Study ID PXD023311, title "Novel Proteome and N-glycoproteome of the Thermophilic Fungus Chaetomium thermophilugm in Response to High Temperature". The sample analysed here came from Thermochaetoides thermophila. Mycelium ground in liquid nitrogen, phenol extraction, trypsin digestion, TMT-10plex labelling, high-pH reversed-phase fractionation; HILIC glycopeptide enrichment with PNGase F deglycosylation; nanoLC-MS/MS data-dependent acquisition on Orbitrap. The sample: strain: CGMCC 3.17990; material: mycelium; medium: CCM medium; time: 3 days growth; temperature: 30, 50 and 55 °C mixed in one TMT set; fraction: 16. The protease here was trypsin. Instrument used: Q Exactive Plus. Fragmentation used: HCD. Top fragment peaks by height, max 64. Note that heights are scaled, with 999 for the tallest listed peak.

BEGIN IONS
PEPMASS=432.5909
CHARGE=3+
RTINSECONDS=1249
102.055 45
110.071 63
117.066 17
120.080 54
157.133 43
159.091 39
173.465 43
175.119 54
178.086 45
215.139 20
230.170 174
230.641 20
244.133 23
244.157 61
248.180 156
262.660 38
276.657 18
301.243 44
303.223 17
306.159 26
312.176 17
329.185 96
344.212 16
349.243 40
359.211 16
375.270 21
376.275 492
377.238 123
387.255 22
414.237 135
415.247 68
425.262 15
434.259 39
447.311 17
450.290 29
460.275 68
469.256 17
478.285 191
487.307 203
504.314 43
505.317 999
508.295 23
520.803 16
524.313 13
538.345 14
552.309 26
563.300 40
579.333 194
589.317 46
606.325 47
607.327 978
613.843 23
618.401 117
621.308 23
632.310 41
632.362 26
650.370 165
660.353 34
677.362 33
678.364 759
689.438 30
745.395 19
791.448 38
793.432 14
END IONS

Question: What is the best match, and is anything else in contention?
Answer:
  [+229.1629]-FTEAIEK[+229.1629], 0.99

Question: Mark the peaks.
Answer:
102.055	E immonium
120.080	F immonium
230.170	intact tag
244.157	y2-H2O²⁺
349.243	a1
376.275	y1
377.238	b1
450.290	a2
478.285	b2
487.307	y2-H2O
505.317	y2
579.333	a3
589.317	b3-H2O
607.327	b3
618.401	y3
650.370	a4
660.353	b4-H2O
678.364	b4
689.438	y4
791.448	b5

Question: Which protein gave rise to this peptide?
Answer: Mitochondrial import receptor subunit-like protein (CTHT_0062880, G0SE88, Chaetomium thermophilum), residues 487 to 493.

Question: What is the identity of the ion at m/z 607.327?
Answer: The ion b3 accounts for m/z 607.327: the first 3 residues (FTE), charge 1+.